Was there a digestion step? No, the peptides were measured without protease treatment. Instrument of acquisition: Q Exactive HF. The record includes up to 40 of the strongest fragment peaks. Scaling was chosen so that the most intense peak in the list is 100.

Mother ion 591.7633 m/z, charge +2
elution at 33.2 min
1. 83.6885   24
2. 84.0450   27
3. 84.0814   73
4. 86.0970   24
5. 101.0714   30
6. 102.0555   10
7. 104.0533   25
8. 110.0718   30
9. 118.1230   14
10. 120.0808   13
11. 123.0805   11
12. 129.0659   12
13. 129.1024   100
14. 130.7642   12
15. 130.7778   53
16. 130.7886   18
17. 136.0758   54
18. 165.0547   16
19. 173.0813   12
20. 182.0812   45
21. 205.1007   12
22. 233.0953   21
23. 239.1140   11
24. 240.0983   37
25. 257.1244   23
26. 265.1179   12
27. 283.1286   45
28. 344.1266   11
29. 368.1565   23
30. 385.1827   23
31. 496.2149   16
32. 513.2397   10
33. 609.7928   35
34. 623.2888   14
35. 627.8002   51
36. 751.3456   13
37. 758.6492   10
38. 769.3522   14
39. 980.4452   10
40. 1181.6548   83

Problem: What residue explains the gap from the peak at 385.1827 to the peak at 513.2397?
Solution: The observed gap, 128.0570, agrees with the residue mass of glutamine (Q), 128.0586.

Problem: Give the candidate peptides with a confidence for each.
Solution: {"QQQQQQMTY": "secure"}

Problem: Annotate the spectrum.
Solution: 84.0450 = imm(Q-NH3), 101.0714 = a1, 104.0533 = imm(M), 136.0758 = imm(Y), 182.0812 = y1, 239.1140 = b2-H2O, 240.0983 = b2-NH3, 257.1244 = b2, 265.1179 = y2-H2O, 283.1286 = y2, 368.1565 = b3-NH3, 385.1827 = b3, 496.2149 = b4-NH3, 513.2397 = b4, 623.2888 = b5-H2O, 751.3456 = b6-H2O, 769.3522 = b6